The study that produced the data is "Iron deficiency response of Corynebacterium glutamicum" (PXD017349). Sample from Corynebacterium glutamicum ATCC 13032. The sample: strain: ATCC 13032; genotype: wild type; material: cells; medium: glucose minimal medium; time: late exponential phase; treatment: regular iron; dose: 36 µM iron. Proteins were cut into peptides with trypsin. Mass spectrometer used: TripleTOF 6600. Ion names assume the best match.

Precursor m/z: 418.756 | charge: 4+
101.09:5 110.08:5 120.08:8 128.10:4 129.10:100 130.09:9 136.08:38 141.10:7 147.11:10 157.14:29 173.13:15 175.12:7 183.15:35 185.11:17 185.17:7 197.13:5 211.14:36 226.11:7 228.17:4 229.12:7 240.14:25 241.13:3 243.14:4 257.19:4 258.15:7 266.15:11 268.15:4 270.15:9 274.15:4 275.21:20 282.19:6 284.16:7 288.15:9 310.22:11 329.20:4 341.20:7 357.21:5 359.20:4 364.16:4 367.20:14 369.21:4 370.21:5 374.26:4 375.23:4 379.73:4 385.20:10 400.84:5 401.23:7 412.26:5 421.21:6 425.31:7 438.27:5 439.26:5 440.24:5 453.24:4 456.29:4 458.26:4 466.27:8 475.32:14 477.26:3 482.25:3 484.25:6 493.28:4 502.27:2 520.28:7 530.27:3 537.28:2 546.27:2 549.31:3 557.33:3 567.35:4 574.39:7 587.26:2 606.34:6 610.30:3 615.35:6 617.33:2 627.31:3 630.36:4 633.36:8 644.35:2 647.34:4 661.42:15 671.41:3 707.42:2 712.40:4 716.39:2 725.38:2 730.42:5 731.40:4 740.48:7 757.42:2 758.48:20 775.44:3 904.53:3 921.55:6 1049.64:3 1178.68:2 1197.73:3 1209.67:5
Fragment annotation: {"y1 +K": 147.11, "y2 +K": 275.21, "y4 +TV": 475.32, "y5 +V": 574.39, "y6 +S": 661.42, "y7 +P": 758.48, "y8 +Y": 921.55, "y9 +K": 1049.64, "y10 +E": 1178.68, "y1-H2O": 129.10, "y1-NH3": 130.09, "y7-H2O": 740.48, "y8-NH3": 904.53, "y11-H2O++": 630.36, "a2": 157.14, "internal SVT-H2O": 270.15, "internal PSV": 284.16, "internal SVT": 288.15, "internal VEK": 357.21, "internal EKY": 421.21, "internal PLVE": 439.26, "internal PLVEK": 567.35, "immonium Y": 136.08}
First choice: LAPLVEKYPSVTVKK
Probability: 99%
Chemical formula: C79H134N18O21 | Intensity explained: 41% | Cleavages seen: 9 of 14 | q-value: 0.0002 | Source protein: Universal stress protein UspA and related nucleotide-binding proteins (Cgl2943, Q8NLJ9) | Precursor neutral mass: 1670.995 Da